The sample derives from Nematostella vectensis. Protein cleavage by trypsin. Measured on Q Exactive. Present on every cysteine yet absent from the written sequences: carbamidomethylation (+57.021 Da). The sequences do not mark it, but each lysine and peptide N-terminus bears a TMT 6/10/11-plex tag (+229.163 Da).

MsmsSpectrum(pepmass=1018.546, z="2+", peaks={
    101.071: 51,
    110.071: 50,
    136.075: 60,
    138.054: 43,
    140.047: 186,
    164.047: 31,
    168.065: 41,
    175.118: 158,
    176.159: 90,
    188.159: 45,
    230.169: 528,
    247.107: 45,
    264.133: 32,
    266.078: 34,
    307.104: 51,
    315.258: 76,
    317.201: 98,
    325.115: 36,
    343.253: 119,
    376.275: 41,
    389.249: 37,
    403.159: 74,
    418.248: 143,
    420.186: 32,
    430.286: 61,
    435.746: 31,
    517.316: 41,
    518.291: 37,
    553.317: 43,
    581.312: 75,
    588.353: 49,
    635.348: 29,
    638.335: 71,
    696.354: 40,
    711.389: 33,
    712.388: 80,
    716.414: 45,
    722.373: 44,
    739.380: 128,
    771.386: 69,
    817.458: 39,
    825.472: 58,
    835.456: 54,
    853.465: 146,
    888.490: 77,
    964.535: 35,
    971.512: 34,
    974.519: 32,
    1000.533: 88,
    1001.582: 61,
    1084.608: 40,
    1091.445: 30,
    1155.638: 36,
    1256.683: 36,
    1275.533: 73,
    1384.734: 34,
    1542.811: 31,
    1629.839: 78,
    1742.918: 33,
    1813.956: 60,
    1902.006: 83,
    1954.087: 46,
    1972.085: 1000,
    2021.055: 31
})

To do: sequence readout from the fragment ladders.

At charge 2+, a precursor m/z of 1018.546 gives a neutral mass of 2035.077 Da.

Start at 19.018 (water plus a proton) and follow the y series from the C-terminus:
y1 175.118: +156.100 = R
y3 389.249: +214.131 = a gap, perhaps L/I + T
y4 518.291: +129.042 = E
Step from the last y ion to MH+: 1517.79 = a gap, left open

Here is the b series, read from the N-terminus and starting from a proton (1.007):
b1 343.253: +342.246 = L/I with the terminal +229.16
b2 430.286: +87.033 = S
b3 517.316: +87.030 = S
b4 588.353: +71.037 = A
b5 716.414: +128.061 = Q
b6 817.458: +101.044 = T
b7 888.490: +71.032 = A
b8 1001.582: +113.092 = L/I

From b 1001.582, y 518.291 and the neutral mass: 517.22 = a gap, left open

Partial sequence: LSSAQTAL{517.22}E{214.131}R. Each L may be isoleucine.

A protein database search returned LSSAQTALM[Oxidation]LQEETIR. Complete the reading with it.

517.22 = M[Oxidation]LQE (calculated 517.221)
214.131 = TI (calculated 214.132)
Total: 2035.082 Da calculated, 2035.077 Da from the precursor.

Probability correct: 0.99
Fragment annotation: Imm-Q = 101.071, y1 = 175.118, tag ion = 230.169, a1 = 315.258, b1 = 343.253, y3 = 389.249, b2 = 430.286, b3 = 517.316, y4 = 518.291, b4 = 588.353, b5 = 716.414, b6 = 817.458, b7 = 888.490, y8-CH4SO = 971.512, b8 = 1001.582, y10-CH4SO = 1155.638, y11-CH4SO = 1256.683, y12-CH4SO = 1384.734, y14-CH4SO = 1542.811, b13-H2O = 1629.839